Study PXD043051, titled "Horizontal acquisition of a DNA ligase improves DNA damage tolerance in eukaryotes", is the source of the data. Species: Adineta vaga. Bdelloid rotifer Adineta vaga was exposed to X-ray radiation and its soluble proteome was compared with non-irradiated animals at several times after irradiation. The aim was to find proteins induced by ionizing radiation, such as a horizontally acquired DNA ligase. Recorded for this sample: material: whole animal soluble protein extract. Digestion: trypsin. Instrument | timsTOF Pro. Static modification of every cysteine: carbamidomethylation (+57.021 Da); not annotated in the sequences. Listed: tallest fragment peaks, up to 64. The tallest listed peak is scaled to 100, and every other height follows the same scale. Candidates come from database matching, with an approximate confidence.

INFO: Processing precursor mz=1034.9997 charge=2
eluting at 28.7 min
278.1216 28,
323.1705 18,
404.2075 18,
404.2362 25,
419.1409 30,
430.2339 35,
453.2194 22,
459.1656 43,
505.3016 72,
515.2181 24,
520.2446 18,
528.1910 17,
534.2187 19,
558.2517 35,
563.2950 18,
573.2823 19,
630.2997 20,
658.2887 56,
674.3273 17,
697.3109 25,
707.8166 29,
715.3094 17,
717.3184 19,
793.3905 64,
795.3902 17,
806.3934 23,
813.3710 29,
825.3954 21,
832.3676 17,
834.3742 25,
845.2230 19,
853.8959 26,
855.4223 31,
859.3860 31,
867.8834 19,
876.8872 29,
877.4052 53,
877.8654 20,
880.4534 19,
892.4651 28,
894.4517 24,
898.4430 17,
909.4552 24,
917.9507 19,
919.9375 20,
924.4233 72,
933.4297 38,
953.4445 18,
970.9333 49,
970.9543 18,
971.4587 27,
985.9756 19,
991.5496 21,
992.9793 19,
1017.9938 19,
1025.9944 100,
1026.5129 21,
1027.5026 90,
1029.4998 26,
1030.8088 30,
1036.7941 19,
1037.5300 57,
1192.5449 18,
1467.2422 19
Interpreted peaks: y5 at 505.3016; y7 +CQ at 793.3905; y8 +V at 892.4651; y15^2 at 825.3954; y17^2 +QG at 917.9507; b6 at 658.2887; b7 +G at 715.3094; b16^2 at 876.8872; b17^2 +I at 933.4297; b7-18 at 697.3109; b12-17^2 at 630.2997; b16-18^2 at 867.8834; b17-18^2 at 924.4233; b18-17^2 at 953.4445; p-18^2 at 1025.9944
Top hit: SFQGHTGPIHDVCQTSIGK, 0.98
PTMs: only the fixed ones
Molecular formula: C88H137N27O29S
Calculated monoisotopic mass: 2067.9796 Da
Error: +2.5 ppm
Intensity explained: 32%
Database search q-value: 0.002
Stretches of unproven order: S1-F2, Q3-G4, H5-T6, P8-D11, C13-Q14, T15-S16, G18-K19